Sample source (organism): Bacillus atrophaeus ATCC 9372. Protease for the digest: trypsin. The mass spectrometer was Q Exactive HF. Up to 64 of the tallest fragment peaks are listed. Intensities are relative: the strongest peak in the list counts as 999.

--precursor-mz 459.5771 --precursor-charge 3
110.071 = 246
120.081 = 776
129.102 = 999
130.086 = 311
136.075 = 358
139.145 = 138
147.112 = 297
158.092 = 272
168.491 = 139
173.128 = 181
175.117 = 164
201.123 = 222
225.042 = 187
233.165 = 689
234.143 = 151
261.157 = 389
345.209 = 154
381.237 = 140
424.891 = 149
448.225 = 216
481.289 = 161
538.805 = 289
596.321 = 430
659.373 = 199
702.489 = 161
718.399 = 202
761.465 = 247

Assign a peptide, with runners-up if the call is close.
NADDSIFRLPTK
Estimated probability: 0.99

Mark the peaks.
- imm F, 120.081
- y1-H2O, 129.102
- y1-NH3, 130.086
- y1, 147.112
- a2, 158.092
- y3, 345.209
- y6^2, 381.237
- y8^2, 481.289
- y9^2, 538.805
- y10^2, 596.321
- y6, 761.465